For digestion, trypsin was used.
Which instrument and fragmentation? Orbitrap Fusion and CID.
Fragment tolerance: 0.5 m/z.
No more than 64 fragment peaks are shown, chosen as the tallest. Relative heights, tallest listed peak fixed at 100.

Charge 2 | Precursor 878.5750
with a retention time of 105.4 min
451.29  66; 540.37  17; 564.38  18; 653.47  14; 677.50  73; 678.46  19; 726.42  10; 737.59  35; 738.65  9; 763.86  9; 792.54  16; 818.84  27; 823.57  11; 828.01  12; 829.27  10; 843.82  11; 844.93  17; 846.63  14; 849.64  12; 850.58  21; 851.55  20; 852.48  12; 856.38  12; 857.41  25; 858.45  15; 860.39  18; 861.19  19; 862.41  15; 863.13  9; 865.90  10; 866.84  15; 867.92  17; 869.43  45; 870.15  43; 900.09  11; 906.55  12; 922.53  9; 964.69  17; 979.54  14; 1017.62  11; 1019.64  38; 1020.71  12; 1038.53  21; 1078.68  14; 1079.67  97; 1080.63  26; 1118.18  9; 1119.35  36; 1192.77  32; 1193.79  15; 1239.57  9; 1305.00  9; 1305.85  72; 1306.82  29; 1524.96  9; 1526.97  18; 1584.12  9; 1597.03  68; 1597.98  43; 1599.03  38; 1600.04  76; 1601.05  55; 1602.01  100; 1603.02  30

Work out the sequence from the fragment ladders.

Neutral precursor mass: 1755.135 Da, from m/z 878.5750 at charge 2+.

y series, read from the C-terminus, starting from water plus a proton (19.018):
y1 451.29: +432.27 = K(+304.21)
y2 564.38: +113.09 = L/I
y3 677.50: +113.12 = L/I
y4 792.54: +115.04 = D
y5 906.55: +114.01 = N
y6 1019.64: +113.09 = L/I
From the last y ion to the intact peptide (MH+): 736.50 = K(+304.21) with the terminal +304.21

b fragments, read from the N-terminus, starting with one proton (1.007):
b1 737.59: +736.58 = K(+304.21) with the terminal +304.21
b2 850.58: +112.99 = L/I
b3 964.69: +114.11 = N
b4 1079.67: +114.98 = D
b5 1192.77: +113.10 = L/I
b6 1305.85: +113.08 = L/I
Delta (MH+ - H2O - last b): 432.28 = K(+304.21)

We match the spectrum to [+304.2071]-K[+304.2071]LNDLIK[+304.2071], calculated mass 1755.144 Da. These steps cannot tell L from I.

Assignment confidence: 85%
Other possibilities: [+304.2071]-K[+304.2071]LNDLLK[+304.2071] (15%)
Fragment matches (best match):
mz,ion
451.29,y1
540.37,b4²⁺
564.38,y2
653.47,b6²⁺
677.50,y3
678.46,y3 13C
737.59,b1
738.65,b1 13C
792.54,y4
850.58,b2
869.43,prec-H2O²⁺
906.55,y5
964.69,b3
1019.64,y6
1020.71,y6 13C
1079.67,b4
1080.63,b4 13C
1192.77,b5
1193.79,b5 13C
1305.85,b6
1306.82,b6 13C